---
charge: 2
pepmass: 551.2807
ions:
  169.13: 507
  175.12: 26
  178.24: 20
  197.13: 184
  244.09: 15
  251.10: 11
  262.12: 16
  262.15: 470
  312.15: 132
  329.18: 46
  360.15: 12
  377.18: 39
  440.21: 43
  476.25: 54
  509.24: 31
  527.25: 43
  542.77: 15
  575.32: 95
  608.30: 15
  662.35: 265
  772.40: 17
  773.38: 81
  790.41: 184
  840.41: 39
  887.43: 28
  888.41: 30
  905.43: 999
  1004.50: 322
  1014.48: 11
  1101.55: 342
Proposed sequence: PVDQSVVDSR 99%
PTMs: none | Calculated monoisotopic mass: 1100.5462 Da | Error: +0.6 ppm | Share of listed intensity explained: 97% | Measured neutral mass: 1100.547 Da | Residues whose order the peaks leave open: none
Fragment matches: 169.13: a2, 175.12: y1, 197.13: b2, 244.09: int DQ, 262.15: y2, 312.15: b3, 360.15: y3-NH3, 377.18: y3, 440.21: b4, 476.25: y4, 509.24: b5-H2O, 527.25: b5, 542.77: parent-NH3++, 575.32: y5, 608.30: b6-H2O, 662.35: y6, 772.40: y7-H2O, 773.38: y7-NH3, 790.41: y7, 840.41: b8, 887.43: y8-H2O, 888.41: y8-NH3, 905.43: y8, 1004.50: y9, 1101.55: parent

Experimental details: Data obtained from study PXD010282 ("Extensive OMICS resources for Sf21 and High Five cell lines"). Species listed for the study: Spodoptera frugiperda and Trichoplusia ni. Sample details: strain: High Five; material: cells; extract: tryptic peptides, high pH reversed-phase prefractionated; method: MaxQuant Andromeda peak list, HCD FTMS. Digestion: trypsin. These are deconvoluted peaks, so an ion of higher charge, the precursor included, can appear at its 1+ m/z.